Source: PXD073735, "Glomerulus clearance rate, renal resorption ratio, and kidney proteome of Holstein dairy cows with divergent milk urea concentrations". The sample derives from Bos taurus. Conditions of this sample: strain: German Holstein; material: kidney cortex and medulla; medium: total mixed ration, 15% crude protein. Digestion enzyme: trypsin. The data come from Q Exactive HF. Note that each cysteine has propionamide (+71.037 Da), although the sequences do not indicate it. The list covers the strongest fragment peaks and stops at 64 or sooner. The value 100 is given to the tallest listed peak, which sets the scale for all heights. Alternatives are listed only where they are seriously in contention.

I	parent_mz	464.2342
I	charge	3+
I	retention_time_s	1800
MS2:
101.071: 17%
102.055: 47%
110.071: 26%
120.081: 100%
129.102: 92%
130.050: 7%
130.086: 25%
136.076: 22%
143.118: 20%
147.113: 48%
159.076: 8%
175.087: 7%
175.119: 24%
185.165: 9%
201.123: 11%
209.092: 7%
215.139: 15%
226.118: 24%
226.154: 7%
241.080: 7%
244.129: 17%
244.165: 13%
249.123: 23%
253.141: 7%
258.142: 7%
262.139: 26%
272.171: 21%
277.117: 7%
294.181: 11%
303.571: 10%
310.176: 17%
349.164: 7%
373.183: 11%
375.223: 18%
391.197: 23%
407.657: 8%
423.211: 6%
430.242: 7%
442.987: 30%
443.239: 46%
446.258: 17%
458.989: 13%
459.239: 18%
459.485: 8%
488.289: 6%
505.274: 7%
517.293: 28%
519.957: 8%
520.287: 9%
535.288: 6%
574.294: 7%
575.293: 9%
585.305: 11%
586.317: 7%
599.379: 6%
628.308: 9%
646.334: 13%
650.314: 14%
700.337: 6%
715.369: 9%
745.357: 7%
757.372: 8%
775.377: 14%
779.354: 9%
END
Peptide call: DKFPQEEAAIDK (99%)
Calculated mass: 1389.6776 Da
Taxon: Bos taurus
Stretches of unproven order: D1-K2, P4-Q5
Peak assignments:
- 147.11: y1
- 262.14: y2
- 375.22: y3
- 446.26: y4
- 517.29: y5
- 646.33: y6
- 775.38: y7
- 574.29: y10++
- 244.13: b2
- 391.20: b3
- 745.36: b6
- 373.18: b6++
- 129.10: y1-H2O
- 130.09: y1-NH3
- 757.37: y7-H2O
- 226.12: b2-H2O
- 101.07: Imm-Q
- 102.06: Imm-E
- 120.08: Imm-F